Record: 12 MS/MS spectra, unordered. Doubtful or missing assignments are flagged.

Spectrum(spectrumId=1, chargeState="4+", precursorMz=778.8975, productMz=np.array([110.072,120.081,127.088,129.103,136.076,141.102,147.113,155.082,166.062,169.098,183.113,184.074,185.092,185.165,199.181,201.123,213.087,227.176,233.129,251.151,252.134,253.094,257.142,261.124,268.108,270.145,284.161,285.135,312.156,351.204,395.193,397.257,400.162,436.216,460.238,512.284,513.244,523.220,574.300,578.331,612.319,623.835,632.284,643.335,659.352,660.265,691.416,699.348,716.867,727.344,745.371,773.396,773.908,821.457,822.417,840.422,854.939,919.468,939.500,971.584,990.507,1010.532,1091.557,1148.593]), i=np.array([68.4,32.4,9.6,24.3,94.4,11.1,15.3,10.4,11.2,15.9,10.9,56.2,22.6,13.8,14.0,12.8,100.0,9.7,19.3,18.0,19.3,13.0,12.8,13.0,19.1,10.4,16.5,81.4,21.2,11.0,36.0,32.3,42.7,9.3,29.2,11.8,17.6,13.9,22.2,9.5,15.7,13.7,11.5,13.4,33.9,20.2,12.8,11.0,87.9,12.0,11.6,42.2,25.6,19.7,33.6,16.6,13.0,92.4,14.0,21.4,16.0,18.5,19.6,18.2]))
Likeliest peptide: FHDLVDLVAHVADLYPDVTAPYFDHLK via the M+2 peak [0.99]
Bond coverage: 20 of 26; Residues whose order the peaks leave open: F1-H2, A12-D13, L14-Y15, P16-V18, H25-L26
Peak identities:
* 213.087 = internal-PD
* 136.076 = imm(Y)
* 919.468 = y7
* 716.867 = b13++
* 285.135 = b2
* 110.072 = imm(H)
* 400.162 = b3
* 659.352 = y5
* 822.417 = y6
* 120.081 = imm(F)
* 397.257 = y3
* 460.238 = y7++
* 129.103 = y1-H2O
* 185.092 = internal-PD-CO
* 574.300 = b10++
* 312.156 = internal-PDV
* 1091.557 = y9
* 233.129 = internal-YP-CO
* 252.134 = internal-TAP-H2O
* 1010.532 = b9
* 251.151 = internal-HL
* 513.244 = b4
* 840.422 = b7
* 990.507 = y8
* 169.098 = internal-AP
* 612.319 = b5
* 147.113 = y1
* 939.500 = b8
* 523.220 = internal-PYFD
* 623.835 = b11++
* 253.094 = internal-HD
* 854.939 = b15++
* 261.124 = internal-YP
* 201.123 = internal-VT
* 257.142 = a2
* 727.344 = b6
* 512.284 = y4
* 141.102 = internal-AP-CO
* 699.348 = a6
* 183.113 = internal-VT-H2O
* 270.145 = internal-TAP

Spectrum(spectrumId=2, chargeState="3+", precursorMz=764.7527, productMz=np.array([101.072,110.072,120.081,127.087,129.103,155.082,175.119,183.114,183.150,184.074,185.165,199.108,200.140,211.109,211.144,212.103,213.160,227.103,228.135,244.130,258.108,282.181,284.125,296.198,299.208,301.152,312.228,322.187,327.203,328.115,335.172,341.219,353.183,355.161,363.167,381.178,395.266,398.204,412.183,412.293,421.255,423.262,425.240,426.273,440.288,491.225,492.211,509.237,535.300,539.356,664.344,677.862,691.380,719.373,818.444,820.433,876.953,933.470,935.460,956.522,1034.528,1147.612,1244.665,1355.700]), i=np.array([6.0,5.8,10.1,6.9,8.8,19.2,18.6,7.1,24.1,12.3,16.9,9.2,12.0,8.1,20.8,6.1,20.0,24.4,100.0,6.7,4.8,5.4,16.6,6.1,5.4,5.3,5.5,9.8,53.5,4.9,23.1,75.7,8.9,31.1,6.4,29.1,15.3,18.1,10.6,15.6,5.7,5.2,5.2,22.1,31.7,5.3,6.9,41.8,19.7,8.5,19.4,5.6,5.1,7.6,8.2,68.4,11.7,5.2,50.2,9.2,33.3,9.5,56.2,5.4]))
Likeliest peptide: INLVVPGPEQPLVDGVENVFR via the M+1 peak [0.99]
Bond coverage: 14 of 20; Residues whose order the peaks leave open: I1-N2, P6-Q10, G15-V16
Peak identities:
* 228.135 = b2
* 341.219 = b3
* 820.433 = y7
* 1244.665 = y11
* 327.203 = internal-NLV
* 935.460 = y8
* 509.237 = internal-PGPEQ
* 1034.528 = y9
* 440.288 = b4
* 355.161 = internal-PEQ
* 381.178 = internal-PGPE
* 227.103 = internal-PE
* 183.150 = internal-PL-CO
* 426.273 = internal-NLVV
* 211.144 = internal-PL
* 213.160 = internal-LV
* 535.300 = y4
* 664.344 = y5
* 155.082 = internal-PG
* 175.119 = y1
* 185.165 = internal-LV-CO
* 284.125 = internal-GPE
* 412.293 = a4
* 200.140 = a2
* 876.953 = y16++
* 412.183 = internal-GPEQ
* 120.081 = imm(F)
* 322.187 = y2
* 1147.612 = y10
* 199.108 = internal-PE-CO
* 539.356 = b5
* 211.109 = b2-NH3
* 127.087 = internal-PG-CO
* 296.198 = internal-VVP
* 101.072 = imm(Q)
* 421.255 = y3
* 677.862 = y12-H2O++
* 312.228 = internal-LVV
* 1355.700 = y12-NH3
* 423.262 = b4-NH3
* 425.240 = internal-PLVD
* 258.108 = internal-EQ

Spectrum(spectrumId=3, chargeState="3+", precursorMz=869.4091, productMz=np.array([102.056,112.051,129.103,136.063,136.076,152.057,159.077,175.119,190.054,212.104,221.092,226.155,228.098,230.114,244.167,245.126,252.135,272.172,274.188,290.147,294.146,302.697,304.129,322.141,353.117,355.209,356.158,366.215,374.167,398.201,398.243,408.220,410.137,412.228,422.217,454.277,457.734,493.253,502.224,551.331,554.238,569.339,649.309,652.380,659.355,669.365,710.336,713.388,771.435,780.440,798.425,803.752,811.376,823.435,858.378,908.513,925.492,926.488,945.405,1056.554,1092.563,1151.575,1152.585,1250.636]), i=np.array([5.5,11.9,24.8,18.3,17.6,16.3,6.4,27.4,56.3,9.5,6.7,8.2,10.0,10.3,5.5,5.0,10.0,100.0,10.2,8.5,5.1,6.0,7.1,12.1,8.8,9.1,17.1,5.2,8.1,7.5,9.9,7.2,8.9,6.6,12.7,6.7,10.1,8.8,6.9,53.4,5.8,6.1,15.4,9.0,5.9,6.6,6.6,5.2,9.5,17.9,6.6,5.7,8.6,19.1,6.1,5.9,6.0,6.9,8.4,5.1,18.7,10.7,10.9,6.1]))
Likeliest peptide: KAES[Phospho]PLSDAAAS[Phospho]PKPTAPGPSSPGPK via the M+1 peak [0.55]; else KAES[Phospho]PLS[Phospho]DAAASPKPTAPGPSSPGPK via the M+1 peak [0.15]; else KAESPLS[Phospho]DAAAS[Phospho]PKPTAPGPSSPGPK via the M+1 peak [0.05]; else none of these [0.25]
These differ only in where the modification sits.
Peak identities (top candidate):
* 129.103 = y1-H2O
* 823.435 = y9
* 1092.563 = y12
* 398.243 = y4
* 226.155 = y2-H2O
* 398.201 = b4-H3PO4
* 412.228 = y9++
* 669.365 = y7
* 659.355 = y14++
* 102.056 = imm(E)
* 244.167 = y2

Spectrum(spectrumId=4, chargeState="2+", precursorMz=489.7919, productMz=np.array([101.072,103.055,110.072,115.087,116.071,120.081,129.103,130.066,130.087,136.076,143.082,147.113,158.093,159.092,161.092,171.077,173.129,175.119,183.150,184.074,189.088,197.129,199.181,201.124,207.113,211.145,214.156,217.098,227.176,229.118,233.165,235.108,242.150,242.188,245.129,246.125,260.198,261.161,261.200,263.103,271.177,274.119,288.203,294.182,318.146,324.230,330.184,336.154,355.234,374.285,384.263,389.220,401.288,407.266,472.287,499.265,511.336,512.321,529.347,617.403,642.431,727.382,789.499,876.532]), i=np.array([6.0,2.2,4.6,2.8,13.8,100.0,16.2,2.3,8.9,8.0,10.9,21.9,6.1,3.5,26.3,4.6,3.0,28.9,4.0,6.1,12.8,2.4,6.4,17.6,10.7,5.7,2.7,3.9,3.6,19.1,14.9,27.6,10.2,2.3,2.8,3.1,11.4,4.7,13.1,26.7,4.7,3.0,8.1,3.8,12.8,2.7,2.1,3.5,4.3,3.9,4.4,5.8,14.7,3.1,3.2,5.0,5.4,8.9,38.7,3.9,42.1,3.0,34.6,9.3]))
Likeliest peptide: TSFLQLLR via the M+1 peak [0.99]
Bond coverage: 7 of 7; Residues whose order the peaks leave open: none
Peak identities:
* 120.081 = imm(F)
* 642.431 = y5
* 529.347 = y4
* 789.499 = y6
* 175.119 = y1
* 235.108 = internal-SF
* 161.092 = a2
* 233.165 = internal-FL-CO
* 401.288 = y3
* 189.088 = b2
* 318.146 = b3-H2O
* 207.113 = internal-SF-CO
* 242.150 = internal-LQ
* 876.532 = y7
* 512.321 = y4-NH3
* 288.203 = y2
* 199.181 = internal-LL-CO
* 158.093 = y1-NH3
* 101.072 = imm(Q)
* 389.220 = internal-FLQ
* 511.336 = y4-H2O
* 261.161 = internal-FL
* 271.177 = y2-NH3
* 171.077 = b2-H2O
* 384.263 = y3-NH3
* 355.234 = internal-LQL
* 217.098 = internal-SF-H2O
* 227.176 = internal-LL
* 336.154 = b3
* 214.156 = internal-LQ-CO

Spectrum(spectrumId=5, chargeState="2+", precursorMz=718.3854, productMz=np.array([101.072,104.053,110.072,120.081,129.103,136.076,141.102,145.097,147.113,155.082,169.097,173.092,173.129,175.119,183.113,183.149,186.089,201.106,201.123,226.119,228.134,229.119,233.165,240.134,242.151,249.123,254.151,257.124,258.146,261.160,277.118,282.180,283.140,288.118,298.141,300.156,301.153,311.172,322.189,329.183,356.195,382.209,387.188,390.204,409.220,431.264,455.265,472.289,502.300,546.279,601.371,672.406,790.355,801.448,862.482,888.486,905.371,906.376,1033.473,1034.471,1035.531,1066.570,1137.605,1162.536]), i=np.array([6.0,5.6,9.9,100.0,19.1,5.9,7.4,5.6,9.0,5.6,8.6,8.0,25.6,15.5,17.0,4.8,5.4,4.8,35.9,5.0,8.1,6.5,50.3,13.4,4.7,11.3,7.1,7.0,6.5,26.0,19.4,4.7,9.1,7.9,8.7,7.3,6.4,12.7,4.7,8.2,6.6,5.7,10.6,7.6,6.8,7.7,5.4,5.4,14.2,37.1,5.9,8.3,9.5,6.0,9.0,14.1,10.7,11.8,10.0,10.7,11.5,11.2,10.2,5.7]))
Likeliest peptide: AGVTAFSEAVANAVK via the M+1 peak [0.99]
Bond coverage: 9 of 14; Residues whose order the peaks leave open: A1-V3, A5-F6, N12-V14
Peak identities:
* 120.081 = imm(F)
* 129.103 = y1-H2O
* 502.300 = y5
* 888.486 = y9
* 240.134 = internal-GVT-H2O
* 311.172 = b4-H2O
* 387.188 = internal-SEAV
* 147.113 = y1
* 672.406 = y7
* 329.183 = b4
* 228.134 = b3
* 288.118 = internal-SEA
* 431.264 = y4
* 300.156 = internal-EAV
* 257.124 = internal-ANA
* 356.195 = internal-AVAN
* 258.146 = internal-GVT
* 101.072 = a2
* 801.448 = y8
* 601.371 = y6
* 382.209 = b5-H2O
* 242.151 = internal-AVA

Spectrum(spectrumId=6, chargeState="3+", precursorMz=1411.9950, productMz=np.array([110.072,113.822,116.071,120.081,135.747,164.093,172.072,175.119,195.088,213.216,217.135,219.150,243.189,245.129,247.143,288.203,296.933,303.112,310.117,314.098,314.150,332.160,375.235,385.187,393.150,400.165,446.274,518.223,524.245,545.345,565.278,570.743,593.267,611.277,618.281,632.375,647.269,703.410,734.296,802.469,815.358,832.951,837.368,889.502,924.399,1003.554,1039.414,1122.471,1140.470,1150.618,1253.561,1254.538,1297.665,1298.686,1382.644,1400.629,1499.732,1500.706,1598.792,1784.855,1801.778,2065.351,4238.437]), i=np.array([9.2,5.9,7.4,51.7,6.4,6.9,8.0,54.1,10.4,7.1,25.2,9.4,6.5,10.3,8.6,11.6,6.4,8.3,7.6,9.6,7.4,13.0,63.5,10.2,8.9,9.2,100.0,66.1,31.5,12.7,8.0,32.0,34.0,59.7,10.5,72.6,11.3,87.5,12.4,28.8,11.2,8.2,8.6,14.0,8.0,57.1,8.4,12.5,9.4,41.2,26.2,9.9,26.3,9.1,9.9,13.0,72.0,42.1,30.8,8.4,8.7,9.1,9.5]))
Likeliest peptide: HGDTISPESDTLFVGNMPFSADESVVSDFFNSVASVASLR via the M+2 peak [0.65]; else HGDTISPESDTLFVGN[Deamidated]MPFSADESVVSDFFNSVASVASLR via the M+1 peak [0.30]
The extra dalton could be deamidation or an isotope peak.
Peak identities (top candidate):
* 446.274 = y4
* 703.410 = y7
* 632.375 = y6
* 1499.732 = y14
* 518.223 = internal-PFSAD
* 375.235 = y3
* 611.277 = b6
* 1003.554 = y10
* 175.119 = y1
* 120.081 = imm(F)
* 1150.618 = y11
* 593.267 = b6-H2O
* 570.743 = b11++
* 524.245 = b5
* 1598.792 = y15
* 802.469 = y8
* 1297.665 = y12
* 1253.561 = b12
* 217.135 = internal-PF-CO
* 889.502 = y9
* 332.160 = internal-PFS
* 1400.629 = b13
* 545.345 = y5
* 1122.471 = b11-H2O
* 288.203 = y2
* 647.269 = internal-PFSADE
* 618.281 = b12-H2O++
* 195.088 = b2
* 245.129 = internal-PF
* 1382.644 = b13-H2O
* 219.150 = internal-FV-CO
* 1140.470 = b11
* 400.165 = internal-GNMP
* 110.072 = imm(H)
* 393.150 = b4-H2O
* 1801.778 = b17
* 247.143 = internal-FV
* 837.368 = b8
* 1039.414 = b10
* 303.112 = internal-GNM
* 172.072 = internal-GN
* 924.399 = b9
* 310.117 = b3
* 314.150 = internal-PFS-H2O

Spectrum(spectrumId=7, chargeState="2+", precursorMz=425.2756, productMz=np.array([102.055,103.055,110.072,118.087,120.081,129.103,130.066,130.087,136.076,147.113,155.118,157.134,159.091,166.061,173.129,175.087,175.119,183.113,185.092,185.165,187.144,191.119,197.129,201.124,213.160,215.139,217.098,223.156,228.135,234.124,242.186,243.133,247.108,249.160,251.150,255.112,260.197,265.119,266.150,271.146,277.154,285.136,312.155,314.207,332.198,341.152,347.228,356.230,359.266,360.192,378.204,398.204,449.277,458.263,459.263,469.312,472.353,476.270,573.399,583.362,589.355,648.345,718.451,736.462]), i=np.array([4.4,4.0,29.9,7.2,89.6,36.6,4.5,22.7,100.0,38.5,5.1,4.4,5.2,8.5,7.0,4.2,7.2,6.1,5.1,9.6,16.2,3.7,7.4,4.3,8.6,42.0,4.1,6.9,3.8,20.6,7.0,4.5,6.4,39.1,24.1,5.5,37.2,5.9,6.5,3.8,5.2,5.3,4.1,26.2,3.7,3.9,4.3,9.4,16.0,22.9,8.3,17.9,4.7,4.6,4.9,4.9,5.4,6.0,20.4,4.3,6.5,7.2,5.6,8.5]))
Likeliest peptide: LYTVILK [0.40]; else LYTLVLK [0.30]; else none of these [0.30]
Another sequence also explains some of the peaks.
Peak identities (top candidate):
* 136.076 = imm(Y)
* 249.160 = a2
* 147.113 = y1
* 260.197 = y2
* 129.103 = y1-H2O
* 314.207 = internal-TVI
* 360.192 = b3-H2O
* 130.087 = y1-NH3
* 573.399 = y5
* 736.462 = y6
* 378.204 = b3
* 242.186 = y2-H2O
* 718.451 = y6-H2O
* 472.353 = y4
* 277.154 = b2
* 459.263 = b4-H2O

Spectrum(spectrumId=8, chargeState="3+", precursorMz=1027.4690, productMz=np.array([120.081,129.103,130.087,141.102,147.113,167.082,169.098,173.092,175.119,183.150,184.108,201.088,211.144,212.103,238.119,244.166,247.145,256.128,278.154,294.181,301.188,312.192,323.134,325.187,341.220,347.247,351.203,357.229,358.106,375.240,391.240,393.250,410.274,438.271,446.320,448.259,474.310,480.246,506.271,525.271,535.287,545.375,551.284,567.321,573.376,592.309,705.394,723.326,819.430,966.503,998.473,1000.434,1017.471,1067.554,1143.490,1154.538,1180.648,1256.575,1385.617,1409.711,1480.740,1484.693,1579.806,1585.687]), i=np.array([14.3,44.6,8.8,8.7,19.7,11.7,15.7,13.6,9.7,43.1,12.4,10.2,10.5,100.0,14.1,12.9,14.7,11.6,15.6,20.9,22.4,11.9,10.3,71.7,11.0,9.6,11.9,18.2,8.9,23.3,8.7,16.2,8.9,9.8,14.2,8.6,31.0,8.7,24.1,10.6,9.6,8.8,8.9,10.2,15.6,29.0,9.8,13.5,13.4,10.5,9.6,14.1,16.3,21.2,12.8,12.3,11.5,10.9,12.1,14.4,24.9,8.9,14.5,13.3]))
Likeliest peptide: AEPNLLEMDAPITVC[Carbamidomethyl]GDVHGQYYDLMK via the M+1 peak [0.80]; else AEPN[Deamidated]LLEMDAPITVC[Carbamidomethyl]GDVHGQYYDLMK [0.10]
The extra dalton could be deamidation or an isotope peak.
Peak identities (top candidate):
* 129.103 = y1-H2O
* 506.271 = y4
* 147.113 = y1
* 1017.471 = y8
* 278.154 = y2
* 173.092 = a2
* 1585.687 = y13
* 1154.538 = y9
* 525.271 = b5
* 201.088 = b2
* 998.473 = y17++
* 130.087 = y1-NH3
* 391.240 = y3

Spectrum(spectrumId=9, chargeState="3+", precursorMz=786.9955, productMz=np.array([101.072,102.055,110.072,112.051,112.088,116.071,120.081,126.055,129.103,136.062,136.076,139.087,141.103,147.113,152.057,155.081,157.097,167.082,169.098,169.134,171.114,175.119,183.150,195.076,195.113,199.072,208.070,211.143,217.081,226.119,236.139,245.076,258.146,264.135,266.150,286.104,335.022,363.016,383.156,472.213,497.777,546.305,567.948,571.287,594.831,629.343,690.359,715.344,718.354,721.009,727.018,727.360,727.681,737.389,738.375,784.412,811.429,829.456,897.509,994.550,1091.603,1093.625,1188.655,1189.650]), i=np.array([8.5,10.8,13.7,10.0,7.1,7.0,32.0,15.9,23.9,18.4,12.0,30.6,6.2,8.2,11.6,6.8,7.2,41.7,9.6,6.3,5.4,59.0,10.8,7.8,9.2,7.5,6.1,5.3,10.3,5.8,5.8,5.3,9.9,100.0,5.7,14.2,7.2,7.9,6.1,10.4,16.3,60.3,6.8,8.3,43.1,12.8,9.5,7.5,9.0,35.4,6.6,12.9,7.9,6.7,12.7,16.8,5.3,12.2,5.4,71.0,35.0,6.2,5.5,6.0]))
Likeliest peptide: no confident match

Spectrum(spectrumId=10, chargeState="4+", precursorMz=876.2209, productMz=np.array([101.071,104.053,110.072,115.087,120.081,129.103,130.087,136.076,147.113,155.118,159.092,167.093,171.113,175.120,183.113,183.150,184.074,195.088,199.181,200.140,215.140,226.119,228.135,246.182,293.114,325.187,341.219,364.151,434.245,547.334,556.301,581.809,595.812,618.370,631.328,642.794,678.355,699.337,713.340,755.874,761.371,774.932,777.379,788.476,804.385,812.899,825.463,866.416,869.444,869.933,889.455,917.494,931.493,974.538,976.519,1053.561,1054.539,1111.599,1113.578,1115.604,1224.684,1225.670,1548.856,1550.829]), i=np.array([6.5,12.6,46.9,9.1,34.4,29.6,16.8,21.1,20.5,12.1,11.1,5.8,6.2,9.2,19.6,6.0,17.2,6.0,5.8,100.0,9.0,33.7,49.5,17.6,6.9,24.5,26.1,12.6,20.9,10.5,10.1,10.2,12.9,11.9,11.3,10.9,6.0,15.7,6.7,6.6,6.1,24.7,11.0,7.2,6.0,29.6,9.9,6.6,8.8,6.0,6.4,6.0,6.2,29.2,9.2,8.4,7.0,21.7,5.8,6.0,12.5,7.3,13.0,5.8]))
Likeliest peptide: NLLNFGHSIGHAYEAILTPQVLHGEAVAIGMVK via the M+2 peak [0.99]
Bond coverage: 19 of 32; Residues whose order the peaks leave open: N1-L2, N4-G10, Y13-E14, P19-V21, G24-E25, A26-V27, G30-M31
Peak identities:
* 200.140 = a2
* 228.135 = b2
* 110.072 = imm(H)
* 120.081 = imm(F)
* 226.119 = internal-PQ
* 129.103 = y1-H2O
* 812.899 = b15++
* 974.538 = y10
* 341.219 = b3
* 774.932 = y15++
* 325.187 = internal-PQV
* 1111.599 = y11
* 136.076 = imm(Y)
* 434.245 = y4
* 147.113 = y1
* 246.182 = y2
* 130.087 = y1-NH3
* 1548.856 = y15
* 595.812 = b11++
* 104.053 = imm(M)
* 364.151 = internal-AYE
* 1224.684 = y12
* 618.370 = y6
* 631.328 = b12++
* 777.379 = b14++
* 547.334 = y5
* 556.301 = y11++
* 825.463 = y16++
* 976.519 = b18++
* 215.140 = internal-LT
* 869.444 = b16++
* 1053.561 = b10
* 788.476 = y8
* 293.114 = internal-YE
* 866.416 = b8-NH3
* 101.071 = imm(Q)
* 171.113 = internal-IG
* 804.385 = b15-NH3++
* 195.088 = internal-GH
* 167.093 = internal-GH-CO

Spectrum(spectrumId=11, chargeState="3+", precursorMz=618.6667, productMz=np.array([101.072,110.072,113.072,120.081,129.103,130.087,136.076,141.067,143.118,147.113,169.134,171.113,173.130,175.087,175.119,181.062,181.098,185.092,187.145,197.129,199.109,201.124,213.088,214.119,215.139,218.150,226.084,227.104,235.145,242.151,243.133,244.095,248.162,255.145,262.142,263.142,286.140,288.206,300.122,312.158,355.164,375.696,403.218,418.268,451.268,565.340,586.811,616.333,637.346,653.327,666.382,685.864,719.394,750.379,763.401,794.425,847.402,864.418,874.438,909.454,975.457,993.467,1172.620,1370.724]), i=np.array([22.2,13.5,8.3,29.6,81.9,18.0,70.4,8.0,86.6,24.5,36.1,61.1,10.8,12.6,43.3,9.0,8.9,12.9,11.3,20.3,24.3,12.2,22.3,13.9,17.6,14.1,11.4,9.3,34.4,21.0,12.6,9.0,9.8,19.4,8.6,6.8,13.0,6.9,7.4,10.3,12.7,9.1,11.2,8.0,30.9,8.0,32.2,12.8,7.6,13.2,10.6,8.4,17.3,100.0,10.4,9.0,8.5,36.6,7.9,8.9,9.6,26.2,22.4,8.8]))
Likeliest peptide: AVDPVPTPEQVSELKDK via the M+2 peak [0.99]
Bond coverage: 7 of 16; Residues whose order the peaks leave open: A1-V2, P4-V5, P6-T7, P8-V11, S12-K15
Peak identities:
* 143.118 = a2
* 129.103 = y1-H2O
* 171.113 = b2
* 586.811 = y10++
* 147.113 = y1
* 1172.620 = y10
* 101.072 = imm(Q)
* 130.087 = y1-NH3
* 719.394 = y6
* 286.140 = b3
* 355.164 = internal-PEQ
* 312.158 = internal-VDP
* 1370.724 = y12
* 262.142 = y2
* 685.864 = y12++

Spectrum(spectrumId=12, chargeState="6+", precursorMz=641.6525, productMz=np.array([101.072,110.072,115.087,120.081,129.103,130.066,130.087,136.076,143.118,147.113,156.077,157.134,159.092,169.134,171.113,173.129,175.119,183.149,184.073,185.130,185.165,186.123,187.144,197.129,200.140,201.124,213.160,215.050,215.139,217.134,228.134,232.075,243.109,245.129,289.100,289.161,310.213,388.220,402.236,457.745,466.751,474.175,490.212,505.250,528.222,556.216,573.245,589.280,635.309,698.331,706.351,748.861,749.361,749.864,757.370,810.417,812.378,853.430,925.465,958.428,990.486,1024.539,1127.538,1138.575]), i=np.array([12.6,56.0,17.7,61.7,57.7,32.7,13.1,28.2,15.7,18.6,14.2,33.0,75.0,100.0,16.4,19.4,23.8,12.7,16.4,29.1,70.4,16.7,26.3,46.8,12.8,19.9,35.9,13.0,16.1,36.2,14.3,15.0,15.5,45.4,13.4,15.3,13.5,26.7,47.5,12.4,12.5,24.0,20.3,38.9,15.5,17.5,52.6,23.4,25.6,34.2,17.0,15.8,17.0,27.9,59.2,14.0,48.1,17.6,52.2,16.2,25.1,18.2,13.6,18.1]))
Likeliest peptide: AC[Carbamidomethyl]GANVVATITAHHLSLLVDDWSANVHHYC[Carbamidomethyl]KPSAK via the M+2 peak [0.80]; else AC[Carbamidomethyl]GANVVATITAHHLSLLVDDWSAN[Deamidated]VHHYC[Carbamidomethyl]KPSAK via the M+1 peak [0.10]
The extra dalton could be deamidation or an isotope peak.
Peak identities (top candidate):
* 159.092 = imm(W)
* 129.103 = y1-H2O
* 110.072 = imm(H)
* 573.245 = b6
* 402.236 = y4
* 136.076 = imm(Y)
* 749.864 = y13++
* 990.486 = y8
* 474.175 = b5
* 201.124 = y2-NH3
* 147.113 = y1
* 853.430 = y7
* 556.216 = b6-NH3
* 706.351 = y12++
* 243.109 = internal-GAN
* 232.075 = b2
* 1127.538 = y9
* 289.100 = b3
* 130.087 = y1-NH3
* 200.140 = y2-H2O

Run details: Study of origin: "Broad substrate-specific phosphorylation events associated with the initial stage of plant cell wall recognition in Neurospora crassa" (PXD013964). The sample was sourced from Neurospora crassa. Proteolytic enzyme: trypsin. The data come from Q Exactive.